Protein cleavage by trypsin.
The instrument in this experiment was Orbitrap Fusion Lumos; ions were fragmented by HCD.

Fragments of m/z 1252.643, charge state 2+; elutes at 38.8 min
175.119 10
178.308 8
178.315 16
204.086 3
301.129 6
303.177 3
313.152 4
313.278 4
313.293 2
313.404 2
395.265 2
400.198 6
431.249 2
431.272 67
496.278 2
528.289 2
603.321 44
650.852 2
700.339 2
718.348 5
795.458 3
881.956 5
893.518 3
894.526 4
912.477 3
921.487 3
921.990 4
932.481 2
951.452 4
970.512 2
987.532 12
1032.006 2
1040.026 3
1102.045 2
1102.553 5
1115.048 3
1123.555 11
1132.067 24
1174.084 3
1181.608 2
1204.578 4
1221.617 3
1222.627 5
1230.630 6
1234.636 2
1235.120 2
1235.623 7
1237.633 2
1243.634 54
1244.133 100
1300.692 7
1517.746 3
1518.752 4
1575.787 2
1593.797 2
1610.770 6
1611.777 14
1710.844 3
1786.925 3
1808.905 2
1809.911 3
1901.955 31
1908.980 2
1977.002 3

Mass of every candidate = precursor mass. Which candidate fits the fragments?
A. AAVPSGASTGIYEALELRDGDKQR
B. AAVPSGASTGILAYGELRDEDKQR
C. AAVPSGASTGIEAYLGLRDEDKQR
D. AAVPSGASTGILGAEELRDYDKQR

AAVPSGASTGIYEALELRDGDKQR, choice A. Ion types: b and y; matched: 17 for A, 9 for B, 9 for C and 10 for D.

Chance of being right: 99%
Marked peaks: 175.119: y1 | 303.177: y2 | 431.272: y3 | 603.321: y5 | 718.348: y6 | 987.532: y8 | 1300.692: y11 | 881.956: y15++ | 932.481: y16++ | 1040.026: y19++ | 1132.067: y21++ | 1181.608: y22++ | 912.477: b11 | 1204.578: b13 | 1517.746: b16 | 1786.925: b18 | 1901.955: b19 | 528.289: y4-H2O | 700.339: y6-H2O | 970.512: y8-NH3 | 1575.787: y13-NH3 | 1123.555: y21-NH3++ | 1243.634: precursor-H2O++ | 1244.133: precursor-NH3++ | 313.152: int. PSGA | 1518.752: b16 isotope